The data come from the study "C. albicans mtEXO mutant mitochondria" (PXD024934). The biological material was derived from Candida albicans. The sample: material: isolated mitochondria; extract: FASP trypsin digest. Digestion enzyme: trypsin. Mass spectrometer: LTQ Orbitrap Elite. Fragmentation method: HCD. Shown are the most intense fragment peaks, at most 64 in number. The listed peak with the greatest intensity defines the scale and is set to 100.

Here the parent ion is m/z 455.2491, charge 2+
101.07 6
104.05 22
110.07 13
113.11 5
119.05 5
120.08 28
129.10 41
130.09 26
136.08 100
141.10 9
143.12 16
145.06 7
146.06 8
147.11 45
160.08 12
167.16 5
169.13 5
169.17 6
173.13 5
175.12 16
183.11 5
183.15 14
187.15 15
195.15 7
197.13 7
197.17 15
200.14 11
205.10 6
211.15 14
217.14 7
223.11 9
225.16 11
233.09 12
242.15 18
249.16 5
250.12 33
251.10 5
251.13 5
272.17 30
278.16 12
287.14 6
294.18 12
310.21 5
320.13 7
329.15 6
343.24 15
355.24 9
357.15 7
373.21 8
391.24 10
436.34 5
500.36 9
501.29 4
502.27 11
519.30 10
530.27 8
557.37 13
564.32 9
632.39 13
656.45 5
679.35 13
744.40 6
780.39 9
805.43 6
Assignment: NYIQLMK
Probability: 99%
Other candidates: n/a
Chemical formula: C41H68N10O11S | Calculated monoisotopic mass: 908.4790 Da | Backbone bonds with an ion: 5 of 6 | Neutral mass: 908.484 Da | Residues the ladder does not order: N1-Y2
What each peak is:
101.07: Imm-Q
104.05: Imm-M
129.10: y_1-18
130.09: y_1-17
136.08: Imm-Y
147.11: y_1
250.12: a_2
278.16: y_2
355.24: int IQL
391.24: y_3
501.29: y_4-18
502.27: y_4-17
519.30: y_4
632.39: y_5